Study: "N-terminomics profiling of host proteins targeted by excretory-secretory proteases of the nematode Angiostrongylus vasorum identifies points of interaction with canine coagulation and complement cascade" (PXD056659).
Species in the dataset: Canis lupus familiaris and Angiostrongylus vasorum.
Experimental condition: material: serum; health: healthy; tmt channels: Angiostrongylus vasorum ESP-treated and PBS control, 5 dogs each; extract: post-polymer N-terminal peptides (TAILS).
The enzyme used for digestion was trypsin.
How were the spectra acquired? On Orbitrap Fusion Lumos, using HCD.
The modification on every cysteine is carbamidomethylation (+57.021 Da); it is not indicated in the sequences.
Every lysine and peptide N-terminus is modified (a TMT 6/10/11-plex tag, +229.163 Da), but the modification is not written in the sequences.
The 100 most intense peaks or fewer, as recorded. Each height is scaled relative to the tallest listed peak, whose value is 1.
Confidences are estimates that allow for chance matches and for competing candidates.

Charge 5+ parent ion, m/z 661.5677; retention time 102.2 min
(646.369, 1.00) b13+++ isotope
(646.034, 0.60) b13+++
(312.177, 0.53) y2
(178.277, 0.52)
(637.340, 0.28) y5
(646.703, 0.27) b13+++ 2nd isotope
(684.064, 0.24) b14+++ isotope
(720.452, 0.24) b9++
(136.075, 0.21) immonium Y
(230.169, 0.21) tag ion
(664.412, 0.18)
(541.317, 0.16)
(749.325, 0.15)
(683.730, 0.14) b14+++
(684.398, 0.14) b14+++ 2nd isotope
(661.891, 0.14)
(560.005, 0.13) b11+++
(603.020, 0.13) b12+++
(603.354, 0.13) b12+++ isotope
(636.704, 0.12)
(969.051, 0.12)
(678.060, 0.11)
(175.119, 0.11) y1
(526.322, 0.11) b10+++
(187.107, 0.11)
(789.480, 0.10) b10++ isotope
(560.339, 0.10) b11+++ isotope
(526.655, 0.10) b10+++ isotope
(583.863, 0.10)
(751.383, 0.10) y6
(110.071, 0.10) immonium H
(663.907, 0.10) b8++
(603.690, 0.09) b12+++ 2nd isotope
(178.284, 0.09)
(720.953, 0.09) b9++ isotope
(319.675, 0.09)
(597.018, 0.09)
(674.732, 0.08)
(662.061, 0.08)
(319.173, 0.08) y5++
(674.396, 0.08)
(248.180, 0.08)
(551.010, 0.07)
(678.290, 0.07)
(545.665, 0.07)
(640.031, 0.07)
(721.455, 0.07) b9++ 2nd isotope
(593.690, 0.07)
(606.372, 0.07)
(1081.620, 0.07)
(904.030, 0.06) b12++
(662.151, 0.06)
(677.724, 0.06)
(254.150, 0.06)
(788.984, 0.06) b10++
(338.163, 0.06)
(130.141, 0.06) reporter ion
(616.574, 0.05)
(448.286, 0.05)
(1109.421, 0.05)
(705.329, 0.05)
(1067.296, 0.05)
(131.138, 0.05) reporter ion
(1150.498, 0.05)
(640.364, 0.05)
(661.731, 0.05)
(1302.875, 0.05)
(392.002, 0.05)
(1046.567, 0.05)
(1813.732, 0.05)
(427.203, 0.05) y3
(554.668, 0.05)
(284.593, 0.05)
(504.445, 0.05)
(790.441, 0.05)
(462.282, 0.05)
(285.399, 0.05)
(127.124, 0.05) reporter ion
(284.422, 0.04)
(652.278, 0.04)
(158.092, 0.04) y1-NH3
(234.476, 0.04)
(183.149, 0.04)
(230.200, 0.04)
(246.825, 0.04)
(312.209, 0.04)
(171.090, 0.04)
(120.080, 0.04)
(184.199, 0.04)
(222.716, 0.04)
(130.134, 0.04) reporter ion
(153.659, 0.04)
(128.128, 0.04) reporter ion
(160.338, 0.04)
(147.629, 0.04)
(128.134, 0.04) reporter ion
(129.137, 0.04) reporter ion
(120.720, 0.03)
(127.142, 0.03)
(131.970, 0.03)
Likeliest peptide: LQIQKEGAIHTEEIVYELNPLDHR [99%]
PTMs: only the fixed ones
Share of listed intensity explained: 56%
Bond coverage: 12 of 23
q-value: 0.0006